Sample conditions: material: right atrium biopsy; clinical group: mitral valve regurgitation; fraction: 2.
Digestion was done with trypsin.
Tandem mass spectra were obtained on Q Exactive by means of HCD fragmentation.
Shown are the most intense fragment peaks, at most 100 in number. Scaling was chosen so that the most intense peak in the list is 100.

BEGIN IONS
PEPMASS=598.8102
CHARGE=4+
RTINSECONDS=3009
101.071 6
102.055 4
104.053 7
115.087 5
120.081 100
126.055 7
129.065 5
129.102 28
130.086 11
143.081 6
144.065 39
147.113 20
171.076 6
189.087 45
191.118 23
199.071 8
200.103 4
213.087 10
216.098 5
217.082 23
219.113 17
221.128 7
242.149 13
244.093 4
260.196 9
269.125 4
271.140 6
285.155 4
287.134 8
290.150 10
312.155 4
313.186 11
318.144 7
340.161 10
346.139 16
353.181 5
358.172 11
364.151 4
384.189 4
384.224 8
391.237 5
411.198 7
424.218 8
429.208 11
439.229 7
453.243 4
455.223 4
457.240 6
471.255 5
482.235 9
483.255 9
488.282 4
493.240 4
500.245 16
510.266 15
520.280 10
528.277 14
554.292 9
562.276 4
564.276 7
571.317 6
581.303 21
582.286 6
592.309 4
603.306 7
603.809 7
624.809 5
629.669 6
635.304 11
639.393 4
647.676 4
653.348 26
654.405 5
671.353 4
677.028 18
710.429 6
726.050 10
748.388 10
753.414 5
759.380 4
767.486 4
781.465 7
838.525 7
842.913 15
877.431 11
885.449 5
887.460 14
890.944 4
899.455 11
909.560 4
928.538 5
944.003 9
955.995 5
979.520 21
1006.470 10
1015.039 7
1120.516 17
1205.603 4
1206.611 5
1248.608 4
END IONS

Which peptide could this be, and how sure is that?
#1 DTFAALGRVNVKNEEIDEMIK, probability 99%

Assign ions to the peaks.
imm(E) at 102.055, imm(M) at 104.053, int(AA-CO) at 115.087, imm(F) at 120.081, y1-H2O+ at 129.102, y1-NH3+ at 130.086, int(AA) at 143.081, y1+ at 147.113, a2+ at 189.087, int(FA-CO) at 191.118, b2-H2O+ at 199.071, int(NE-CO) at 216.098, b2+ at 217.082, int(FA) at 219.113, int(ALG) at 242.149, int(NE) at 244.093, y2+ at 260.196, int(FAA) at 290.150, int(VNV) at 313.186, b3-H2O+ at 346.139, b3+ at 364.151, y3+ at 391.237, int(VKNE) at 471.255, y4+ at 520.280, y10++ at 624.809, y16+++ at 629.669, y5+ at 635.304, y17+++ at 653.348, y18+++ at 677.028, y19+++ at 726.050, y6+ at 748.388, y7+ at 877.431, y15++ at 887.460, y16++ at 944.003, y17++ at 979.520, y8+ at 1006.470, y18++ at 1015.039, y9+ at 1120.516, y10+ at 1248.608

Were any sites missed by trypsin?
Yes: after R8 and K12 (2 in all).